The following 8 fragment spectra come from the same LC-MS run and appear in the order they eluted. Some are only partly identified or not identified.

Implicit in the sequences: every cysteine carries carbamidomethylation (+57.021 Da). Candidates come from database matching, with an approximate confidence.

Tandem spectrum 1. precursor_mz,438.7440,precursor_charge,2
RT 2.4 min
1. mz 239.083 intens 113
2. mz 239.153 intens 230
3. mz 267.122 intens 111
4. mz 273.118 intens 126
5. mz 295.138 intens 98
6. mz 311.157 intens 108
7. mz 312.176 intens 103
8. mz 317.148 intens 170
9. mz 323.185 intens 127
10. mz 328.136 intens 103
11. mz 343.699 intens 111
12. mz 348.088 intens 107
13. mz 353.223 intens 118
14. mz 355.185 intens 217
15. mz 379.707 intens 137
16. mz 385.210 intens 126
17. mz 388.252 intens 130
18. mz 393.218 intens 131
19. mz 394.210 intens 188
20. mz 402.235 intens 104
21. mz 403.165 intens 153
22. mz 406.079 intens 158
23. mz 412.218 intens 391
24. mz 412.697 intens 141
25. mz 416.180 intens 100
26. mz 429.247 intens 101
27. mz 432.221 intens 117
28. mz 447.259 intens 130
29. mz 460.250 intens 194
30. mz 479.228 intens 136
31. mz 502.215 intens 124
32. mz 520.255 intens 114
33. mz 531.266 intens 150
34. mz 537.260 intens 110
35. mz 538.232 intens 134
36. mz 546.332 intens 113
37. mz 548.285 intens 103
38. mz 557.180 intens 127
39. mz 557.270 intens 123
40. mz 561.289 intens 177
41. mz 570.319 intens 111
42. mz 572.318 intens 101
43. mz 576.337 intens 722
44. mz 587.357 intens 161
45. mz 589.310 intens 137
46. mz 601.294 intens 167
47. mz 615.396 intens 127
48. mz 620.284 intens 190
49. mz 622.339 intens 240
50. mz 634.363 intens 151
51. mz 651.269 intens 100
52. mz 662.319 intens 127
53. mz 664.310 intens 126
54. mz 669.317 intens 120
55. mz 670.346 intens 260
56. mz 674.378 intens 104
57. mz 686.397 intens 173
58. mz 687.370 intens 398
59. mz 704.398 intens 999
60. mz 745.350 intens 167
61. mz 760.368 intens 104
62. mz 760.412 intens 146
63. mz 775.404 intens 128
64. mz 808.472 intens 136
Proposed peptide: TAQSTLQK
Estimated probability: 40%
Annotation: y3 at 388.252 | y5 at 576.337 | y6 at 704.398 | y6-NH3 at 687.370 | y6-H2O++ at 343.699 | y7-NH3++ at 379.707 | internal-QST at 317.148

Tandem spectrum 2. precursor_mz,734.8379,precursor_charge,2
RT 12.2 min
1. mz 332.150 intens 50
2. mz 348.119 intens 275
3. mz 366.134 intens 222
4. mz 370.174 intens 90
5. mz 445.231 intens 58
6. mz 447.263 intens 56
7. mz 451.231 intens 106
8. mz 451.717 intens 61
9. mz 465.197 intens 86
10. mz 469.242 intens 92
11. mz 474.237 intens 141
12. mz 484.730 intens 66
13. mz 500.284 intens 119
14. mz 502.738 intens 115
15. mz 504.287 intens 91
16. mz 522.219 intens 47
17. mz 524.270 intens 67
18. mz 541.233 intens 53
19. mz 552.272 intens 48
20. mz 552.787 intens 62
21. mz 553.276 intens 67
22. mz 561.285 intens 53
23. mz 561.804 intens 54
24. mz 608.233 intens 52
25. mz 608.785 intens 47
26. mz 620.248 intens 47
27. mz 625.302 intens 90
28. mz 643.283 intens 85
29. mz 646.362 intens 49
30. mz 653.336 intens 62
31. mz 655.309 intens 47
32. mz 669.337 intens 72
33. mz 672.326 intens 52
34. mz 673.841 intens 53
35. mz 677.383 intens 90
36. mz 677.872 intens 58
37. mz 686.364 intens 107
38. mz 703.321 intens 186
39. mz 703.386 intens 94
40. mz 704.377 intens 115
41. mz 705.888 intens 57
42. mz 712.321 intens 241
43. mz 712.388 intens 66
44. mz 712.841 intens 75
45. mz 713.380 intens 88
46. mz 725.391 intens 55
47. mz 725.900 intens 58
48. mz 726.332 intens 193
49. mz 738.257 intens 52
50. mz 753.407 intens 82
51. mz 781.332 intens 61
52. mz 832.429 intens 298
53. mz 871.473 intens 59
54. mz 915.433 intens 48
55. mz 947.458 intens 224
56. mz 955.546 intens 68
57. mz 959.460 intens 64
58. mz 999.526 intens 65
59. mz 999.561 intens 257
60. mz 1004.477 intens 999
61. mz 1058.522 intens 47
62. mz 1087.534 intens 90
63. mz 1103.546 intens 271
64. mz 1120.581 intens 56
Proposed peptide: unknown

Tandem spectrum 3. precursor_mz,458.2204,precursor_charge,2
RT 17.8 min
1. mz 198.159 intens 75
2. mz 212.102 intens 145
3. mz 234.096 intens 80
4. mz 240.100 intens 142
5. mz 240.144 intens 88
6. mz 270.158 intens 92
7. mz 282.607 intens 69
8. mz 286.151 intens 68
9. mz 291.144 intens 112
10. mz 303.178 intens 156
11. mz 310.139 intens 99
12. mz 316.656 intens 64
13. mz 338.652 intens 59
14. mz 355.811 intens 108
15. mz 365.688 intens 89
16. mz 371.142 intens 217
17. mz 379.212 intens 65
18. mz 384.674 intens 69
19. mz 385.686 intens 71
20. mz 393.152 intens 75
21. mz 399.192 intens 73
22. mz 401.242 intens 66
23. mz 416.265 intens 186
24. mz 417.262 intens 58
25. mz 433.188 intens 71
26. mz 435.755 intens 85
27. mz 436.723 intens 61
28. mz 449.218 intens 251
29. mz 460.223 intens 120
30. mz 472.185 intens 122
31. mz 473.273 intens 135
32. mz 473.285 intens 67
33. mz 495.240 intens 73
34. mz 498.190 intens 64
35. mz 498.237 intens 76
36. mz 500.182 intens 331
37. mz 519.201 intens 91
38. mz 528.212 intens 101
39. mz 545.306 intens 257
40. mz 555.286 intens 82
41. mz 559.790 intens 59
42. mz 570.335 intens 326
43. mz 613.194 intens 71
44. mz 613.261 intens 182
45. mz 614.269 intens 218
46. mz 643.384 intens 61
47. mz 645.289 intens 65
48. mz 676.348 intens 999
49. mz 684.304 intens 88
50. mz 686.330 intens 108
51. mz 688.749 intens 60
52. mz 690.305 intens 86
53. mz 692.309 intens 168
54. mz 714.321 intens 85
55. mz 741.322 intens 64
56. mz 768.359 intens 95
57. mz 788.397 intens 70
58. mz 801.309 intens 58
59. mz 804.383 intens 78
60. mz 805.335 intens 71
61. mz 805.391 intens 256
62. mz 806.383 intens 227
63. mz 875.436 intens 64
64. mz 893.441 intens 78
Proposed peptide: (-17.03)-QQMELQR
Estimated probability: 60%
Annotation: y2 at 303.178 | y3 at 416.265 | y4 at 545.306 | y5 at 676.348 | b2 at 240.100 | b3 at 371.142 | b4 at 500.182 | b5 at 613.261 | b6 at 741.322 | y2-NH3 at 286.151 | a2 at 212.102 | a4 at 472.185 | parent-H2O++ at 449.218

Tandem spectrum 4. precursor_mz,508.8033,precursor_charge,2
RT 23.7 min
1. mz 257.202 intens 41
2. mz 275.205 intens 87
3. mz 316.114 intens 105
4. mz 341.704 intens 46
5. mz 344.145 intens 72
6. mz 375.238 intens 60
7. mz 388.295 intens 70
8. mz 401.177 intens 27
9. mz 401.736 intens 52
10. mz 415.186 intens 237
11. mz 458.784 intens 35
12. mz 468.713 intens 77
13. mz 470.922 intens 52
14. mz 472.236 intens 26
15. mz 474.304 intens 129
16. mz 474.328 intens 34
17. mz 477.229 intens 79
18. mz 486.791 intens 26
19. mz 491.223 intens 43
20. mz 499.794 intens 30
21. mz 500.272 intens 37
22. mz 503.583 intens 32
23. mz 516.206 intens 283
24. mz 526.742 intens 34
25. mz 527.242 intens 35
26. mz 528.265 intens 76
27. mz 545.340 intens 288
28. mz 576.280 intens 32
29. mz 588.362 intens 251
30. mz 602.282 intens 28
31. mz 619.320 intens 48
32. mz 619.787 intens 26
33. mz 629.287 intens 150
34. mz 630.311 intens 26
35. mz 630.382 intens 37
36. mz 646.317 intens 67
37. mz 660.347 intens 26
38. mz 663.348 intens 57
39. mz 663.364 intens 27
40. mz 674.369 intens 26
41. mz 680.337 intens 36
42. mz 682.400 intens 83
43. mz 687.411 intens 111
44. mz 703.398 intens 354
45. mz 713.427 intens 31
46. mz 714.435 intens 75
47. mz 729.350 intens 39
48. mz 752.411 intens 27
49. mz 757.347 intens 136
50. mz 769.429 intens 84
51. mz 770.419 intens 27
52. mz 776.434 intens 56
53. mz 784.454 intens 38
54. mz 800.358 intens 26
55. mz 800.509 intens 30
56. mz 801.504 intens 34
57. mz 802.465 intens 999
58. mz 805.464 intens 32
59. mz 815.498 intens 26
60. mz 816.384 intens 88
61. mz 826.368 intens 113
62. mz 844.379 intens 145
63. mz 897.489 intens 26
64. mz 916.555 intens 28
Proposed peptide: TIVDEAIKK
Estimated probability: 80%
Annotation: y2 at 275.205 | y3 at 388.295 | y5 at 588.362 | y6 at 703.398 | y7 at 802.465 | y7++ at 401.736 | y7-H2O at 784.454 | parent-H2O++ at 499.794 | internal-DEA at 316.114 | internal-VDE at 344.145

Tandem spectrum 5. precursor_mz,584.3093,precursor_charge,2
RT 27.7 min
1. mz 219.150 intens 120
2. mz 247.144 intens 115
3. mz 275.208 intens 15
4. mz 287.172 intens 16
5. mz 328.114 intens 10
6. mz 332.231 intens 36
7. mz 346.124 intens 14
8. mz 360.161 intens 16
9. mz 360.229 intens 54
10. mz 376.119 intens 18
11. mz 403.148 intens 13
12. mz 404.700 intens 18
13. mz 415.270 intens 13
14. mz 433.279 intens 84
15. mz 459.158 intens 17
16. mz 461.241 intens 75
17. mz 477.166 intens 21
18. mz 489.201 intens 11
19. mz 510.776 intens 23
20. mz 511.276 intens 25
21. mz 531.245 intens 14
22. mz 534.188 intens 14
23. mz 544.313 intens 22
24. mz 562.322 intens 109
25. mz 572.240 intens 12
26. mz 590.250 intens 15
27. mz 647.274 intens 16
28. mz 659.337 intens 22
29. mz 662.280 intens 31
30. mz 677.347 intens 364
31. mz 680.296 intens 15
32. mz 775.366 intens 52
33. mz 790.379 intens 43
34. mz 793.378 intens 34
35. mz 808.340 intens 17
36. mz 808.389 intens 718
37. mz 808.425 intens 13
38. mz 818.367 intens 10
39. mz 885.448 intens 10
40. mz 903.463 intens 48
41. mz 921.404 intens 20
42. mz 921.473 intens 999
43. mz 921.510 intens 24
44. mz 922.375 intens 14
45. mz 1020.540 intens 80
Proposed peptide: VFLTTGLCEK
Estimated probability: 55%
Annotation: y7 at 808.389 | y7++ at 404.700 | y8 at 921.473 | y8++ at 461.241 | b2 at 247.144 | b3 at 360.229 | b5 at 562.322 | y7-H2O at 790.379 | y8-H2O at 903.463 | b5-H2O at 544.313 | a2 at 219.150 | a3 at 332.231

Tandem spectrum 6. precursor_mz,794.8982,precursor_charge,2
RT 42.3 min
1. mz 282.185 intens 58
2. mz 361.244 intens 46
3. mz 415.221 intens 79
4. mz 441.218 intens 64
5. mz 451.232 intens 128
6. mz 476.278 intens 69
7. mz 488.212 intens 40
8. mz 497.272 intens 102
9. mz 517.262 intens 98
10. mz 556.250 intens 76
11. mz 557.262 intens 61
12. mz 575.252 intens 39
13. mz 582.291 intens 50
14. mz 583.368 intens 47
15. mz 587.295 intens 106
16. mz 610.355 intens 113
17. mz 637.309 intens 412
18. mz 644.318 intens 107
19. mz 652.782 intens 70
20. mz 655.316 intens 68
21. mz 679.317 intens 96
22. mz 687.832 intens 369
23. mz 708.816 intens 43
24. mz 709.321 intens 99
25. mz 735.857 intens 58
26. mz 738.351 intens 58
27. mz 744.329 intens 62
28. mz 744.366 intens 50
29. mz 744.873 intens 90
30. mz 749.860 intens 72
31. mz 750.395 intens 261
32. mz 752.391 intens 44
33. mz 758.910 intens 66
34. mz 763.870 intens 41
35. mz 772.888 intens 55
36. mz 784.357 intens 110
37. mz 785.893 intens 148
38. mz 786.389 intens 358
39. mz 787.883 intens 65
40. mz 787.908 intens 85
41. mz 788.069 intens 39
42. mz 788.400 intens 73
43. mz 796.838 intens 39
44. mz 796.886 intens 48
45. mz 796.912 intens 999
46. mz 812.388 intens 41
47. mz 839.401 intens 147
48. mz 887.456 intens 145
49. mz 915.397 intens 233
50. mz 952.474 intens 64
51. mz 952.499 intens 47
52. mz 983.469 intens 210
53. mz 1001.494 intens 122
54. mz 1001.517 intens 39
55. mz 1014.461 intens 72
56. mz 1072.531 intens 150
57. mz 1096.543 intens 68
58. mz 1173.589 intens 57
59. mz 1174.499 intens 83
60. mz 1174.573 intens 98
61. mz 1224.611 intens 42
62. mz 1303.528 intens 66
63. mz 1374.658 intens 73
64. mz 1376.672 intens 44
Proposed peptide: TLSNTANHIWFER
Estimated probability: 99%
Precursor mass error: +1.5 ppm | Order not shown by the fragments: F11-R13
Annotation: y3 at 451.232 | y4 at 637.309 | y5 at 750.395 | y6 at 887.456 | y7 at 1001.494 | y8 at 1072.531 | y9 at 1173.589 | y9++ at 587.295 | y10++ at 644.318 | y11 at 1374.658 | y11++ at 687.832 | y12++ at 744.366 | b5 at 517.262 | b8 at 839.401 | b9 at 952.474 | y11-NH3++ at 679.317 | y12-NH3++ at 735.857 | parent-H2O++ at 785.893 | parent-NH3++ at 786.389 | y12++ isotope at 744.873
Apparently also in the isolation window: TALECVMEVDHER (2+, m/z 794.86): b4 at 415.221 | y3 at 441.218 | y4 at 556.250 | b5 at 575.252 | y5 at 655.316 | y6 at 784.357 | y7 at 915.397 | y9 at 1174.499

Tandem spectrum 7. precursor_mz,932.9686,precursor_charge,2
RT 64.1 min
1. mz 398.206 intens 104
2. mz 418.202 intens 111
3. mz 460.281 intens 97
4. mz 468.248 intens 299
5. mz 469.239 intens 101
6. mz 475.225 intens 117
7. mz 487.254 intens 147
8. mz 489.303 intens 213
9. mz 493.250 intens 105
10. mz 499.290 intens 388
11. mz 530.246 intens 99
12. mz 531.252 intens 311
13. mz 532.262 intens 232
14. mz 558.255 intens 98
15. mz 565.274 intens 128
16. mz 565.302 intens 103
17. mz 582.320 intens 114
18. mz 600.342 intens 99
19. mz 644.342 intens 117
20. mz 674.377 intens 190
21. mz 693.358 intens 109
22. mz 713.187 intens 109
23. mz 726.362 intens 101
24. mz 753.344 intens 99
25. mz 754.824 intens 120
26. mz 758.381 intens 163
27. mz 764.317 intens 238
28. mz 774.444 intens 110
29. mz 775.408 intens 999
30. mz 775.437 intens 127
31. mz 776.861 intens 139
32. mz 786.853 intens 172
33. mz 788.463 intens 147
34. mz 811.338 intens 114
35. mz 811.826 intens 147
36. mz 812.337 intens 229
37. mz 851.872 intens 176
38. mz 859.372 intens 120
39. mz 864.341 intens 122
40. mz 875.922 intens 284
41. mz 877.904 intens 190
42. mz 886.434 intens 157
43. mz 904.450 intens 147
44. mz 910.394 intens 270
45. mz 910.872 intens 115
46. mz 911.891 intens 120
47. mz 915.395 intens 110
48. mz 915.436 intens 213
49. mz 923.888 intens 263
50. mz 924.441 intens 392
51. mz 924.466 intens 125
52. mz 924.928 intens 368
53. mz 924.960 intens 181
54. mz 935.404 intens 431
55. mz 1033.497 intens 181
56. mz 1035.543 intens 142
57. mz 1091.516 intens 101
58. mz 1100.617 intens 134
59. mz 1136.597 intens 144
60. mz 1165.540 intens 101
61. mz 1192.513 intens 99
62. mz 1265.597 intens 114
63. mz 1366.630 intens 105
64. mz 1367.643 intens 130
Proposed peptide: none found

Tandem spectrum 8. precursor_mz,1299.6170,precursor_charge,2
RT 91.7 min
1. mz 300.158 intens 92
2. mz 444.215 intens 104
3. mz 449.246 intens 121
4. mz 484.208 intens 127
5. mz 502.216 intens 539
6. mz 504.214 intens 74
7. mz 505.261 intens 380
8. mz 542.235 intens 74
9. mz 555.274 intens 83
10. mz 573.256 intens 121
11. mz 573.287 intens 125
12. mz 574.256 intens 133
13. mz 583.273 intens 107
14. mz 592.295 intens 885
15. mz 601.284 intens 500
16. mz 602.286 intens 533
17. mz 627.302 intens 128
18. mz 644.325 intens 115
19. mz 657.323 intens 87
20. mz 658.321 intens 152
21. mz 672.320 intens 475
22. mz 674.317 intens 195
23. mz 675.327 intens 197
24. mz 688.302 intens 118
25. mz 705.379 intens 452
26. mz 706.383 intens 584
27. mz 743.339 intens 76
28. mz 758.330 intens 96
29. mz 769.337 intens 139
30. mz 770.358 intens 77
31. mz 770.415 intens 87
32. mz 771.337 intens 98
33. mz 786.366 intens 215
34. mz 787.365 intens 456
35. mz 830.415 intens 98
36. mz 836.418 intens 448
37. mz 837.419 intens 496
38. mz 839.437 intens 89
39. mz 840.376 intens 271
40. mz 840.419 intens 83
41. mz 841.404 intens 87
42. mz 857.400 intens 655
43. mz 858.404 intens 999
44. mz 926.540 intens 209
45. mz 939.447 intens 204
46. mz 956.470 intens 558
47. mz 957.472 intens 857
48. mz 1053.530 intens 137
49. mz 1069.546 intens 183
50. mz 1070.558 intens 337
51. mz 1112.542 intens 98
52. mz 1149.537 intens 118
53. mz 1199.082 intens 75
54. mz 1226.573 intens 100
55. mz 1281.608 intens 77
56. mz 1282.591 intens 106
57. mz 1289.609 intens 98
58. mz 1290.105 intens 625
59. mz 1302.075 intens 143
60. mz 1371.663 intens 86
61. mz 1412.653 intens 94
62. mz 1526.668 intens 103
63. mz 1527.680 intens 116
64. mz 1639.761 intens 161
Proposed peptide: no reliable match

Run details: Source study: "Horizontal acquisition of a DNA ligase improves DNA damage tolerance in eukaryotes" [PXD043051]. organism=Adineta vaga. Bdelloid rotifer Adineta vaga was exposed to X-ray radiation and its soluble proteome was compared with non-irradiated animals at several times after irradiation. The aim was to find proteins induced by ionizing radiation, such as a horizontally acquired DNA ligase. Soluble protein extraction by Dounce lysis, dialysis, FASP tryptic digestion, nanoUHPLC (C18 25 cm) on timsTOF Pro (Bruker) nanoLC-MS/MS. Conditions of this sample: material: whole animal soluble protein extract. Protease used: trypsin. Instrument for these spectra: timsTOF Pro.